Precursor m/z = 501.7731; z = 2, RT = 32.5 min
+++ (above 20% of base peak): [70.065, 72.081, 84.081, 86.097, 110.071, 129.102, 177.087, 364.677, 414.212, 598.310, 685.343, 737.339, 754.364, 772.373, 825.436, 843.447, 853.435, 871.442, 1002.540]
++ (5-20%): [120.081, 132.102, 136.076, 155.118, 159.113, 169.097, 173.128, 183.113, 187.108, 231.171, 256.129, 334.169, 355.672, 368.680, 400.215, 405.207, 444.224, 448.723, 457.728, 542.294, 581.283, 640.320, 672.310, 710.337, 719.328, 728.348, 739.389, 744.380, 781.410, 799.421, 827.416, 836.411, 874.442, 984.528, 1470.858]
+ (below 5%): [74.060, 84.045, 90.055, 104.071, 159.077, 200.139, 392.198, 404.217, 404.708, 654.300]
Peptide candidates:
1) KAFNHSSVL | 0.99
Precursor mass error: +2.2 ppm | Matched intensity: 59% | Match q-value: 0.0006 | Protein: Zinc finger protein 596 (ZNF596, Q8TC21) | Species: Homo sapiens | Order not shown by the fragments: F3-N4
Annotated peaks: imm. V 72.081, imm. K-NH3 84.081, imm. L/I 86.097, imm. H 110.071, imm. F 120.081, y1+ 132.102, internal-SV-CO 159.113, internal-SV-H2O 169.097, b2-NH3+ 183.113, internal-SV 187.108, b2+ 200.139, y2+ 231.171, b6-H2O++ 334.169, b4-NH3+ 444.224, y5+ 542.294, b5-NH3+ 581.283, b5+ 598.310, b6+ 685.343, a7+ 744.380, b7-H2O+ 754.364, b7+ 772.373, a8+ 843.447, b8-H2O+ 853.435, b8+ 871.442, y8+ 874.442, precursor+ 1002.540

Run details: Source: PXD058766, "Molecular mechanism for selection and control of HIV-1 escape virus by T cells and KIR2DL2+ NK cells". The study's record names Homo sapiens and Human immunodeficiency virus 1. Recorded for this sample: strain: CD4.221-C*12:02; material: B lymphoblastoid cells; treatment: HIV-1 NL4-3 PolV472A infection; genotype: virus Pol V472A mutant; time: 3 days post infection; extract: HLA class I peptides (W6/32 immunoprecipitation); fraction: odd fraction pool. Protease treatment was omitted before the peptides were measured. Analysis was carried out on Q Exactive HF.